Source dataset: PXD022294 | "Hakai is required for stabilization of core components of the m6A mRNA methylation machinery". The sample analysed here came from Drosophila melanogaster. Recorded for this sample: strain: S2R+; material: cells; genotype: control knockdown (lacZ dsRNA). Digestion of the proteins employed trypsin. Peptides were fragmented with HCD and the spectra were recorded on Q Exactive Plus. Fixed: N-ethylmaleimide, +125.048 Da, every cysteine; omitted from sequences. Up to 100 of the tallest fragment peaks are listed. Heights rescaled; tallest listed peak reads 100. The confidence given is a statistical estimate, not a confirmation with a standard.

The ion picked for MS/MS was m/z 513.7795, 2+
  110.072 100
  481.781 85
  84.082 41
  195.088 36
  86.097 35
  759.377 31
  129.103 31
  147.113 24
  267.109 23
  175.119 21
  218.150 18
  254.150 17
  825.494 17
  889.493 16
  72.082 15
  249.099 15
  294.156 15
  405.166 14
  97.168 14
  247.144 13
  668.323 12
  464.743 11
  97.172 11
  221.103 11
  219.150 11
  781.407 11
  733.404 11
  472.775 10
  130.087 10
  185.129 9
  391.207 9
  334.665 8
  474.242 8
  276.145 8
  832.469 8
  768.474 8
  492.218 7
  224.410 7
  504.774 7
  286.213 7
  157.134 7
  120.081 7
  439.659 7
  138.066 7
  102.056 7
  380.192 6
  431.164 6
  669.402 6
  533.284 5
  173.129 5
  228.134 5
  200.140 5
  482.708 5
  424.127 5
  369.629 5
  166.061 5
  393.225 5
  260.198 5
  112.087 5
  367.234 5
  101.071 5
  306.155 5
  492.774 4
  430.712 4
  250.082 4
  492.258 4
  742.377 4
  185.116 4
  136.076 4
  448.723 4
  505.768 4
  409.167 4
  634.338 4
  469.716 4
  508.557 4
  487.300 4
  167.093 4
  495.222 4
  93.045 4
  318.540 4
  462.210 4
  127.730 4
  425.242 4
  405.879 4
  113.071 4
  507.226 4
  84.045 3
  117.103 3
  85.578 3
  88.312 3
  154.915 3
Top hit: HGVVM(ox)QALR [99%]
Modifications: oxidation on M5 | Elemental formula: C43H75N15O12S | Precursor error: +0.4 ppm | Backbone bonds with an ion: 7 of 8 | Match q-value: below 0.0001 | Stretches of unproven order: A7-L8
Assignments: [(72.082, "V immonium"), (84.045, "Q-17 immonium"), (86.097, "L/I immonium"), (101.071, "Q immonium"), (110.072, "H immonium"), (112.087, "R-17 immonium"), (167.093, "a2"), (175.119, "y1"), (195.088, "b2"), (276.145, "b3-18"), (294.156, "b3"), (334.665, "b6^2"), (393.225, "b4"), (474.242, "int VVM(ox)Q"), (481.781, "prec-64^2"), (487.300, "y4"), (504.774, "prec-18^2"), (634.338, "y5"), (668.323, "b6"), (669.402, "y6-64"), (733.404, "y6"), (768.474, "y7-64"), (825.494, "y8-64"), (832.469, "y7"), (889.493, "y8")]